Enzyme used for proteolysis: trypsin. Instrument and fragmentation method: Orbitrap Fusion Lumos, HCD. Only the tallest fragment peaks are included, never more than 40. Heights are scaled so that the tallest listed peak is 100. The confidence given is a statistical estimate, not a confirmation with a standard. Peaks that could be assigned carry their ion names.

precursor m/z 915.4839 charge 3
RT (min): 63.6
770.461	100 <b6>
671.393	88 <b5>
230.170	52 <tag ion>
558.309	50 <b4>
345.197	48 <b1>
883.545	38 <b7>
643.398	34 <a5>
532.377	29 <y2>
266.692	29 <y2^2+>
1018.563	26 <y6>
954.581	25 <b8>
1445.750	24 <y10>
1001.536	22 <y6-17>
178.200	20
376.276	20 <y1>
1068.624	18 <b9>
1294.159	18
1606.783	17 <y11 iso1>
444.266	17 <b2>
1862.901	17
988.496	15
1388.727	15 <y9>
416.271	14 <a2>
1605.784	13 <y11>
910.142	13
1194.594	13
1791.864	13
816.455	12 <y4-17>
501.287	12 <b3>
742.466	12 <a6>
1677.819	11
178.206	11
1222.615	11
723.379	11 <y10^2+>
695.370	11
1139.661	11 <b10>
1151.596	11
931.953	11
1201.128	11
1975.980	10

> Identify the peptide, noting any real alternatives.
[TMT6plex]-DVGGIVLANAC[Carbamidomethyl]GPC[Carbamidomethyl]IGQWDRK[TMT6plex] (prob. 99%)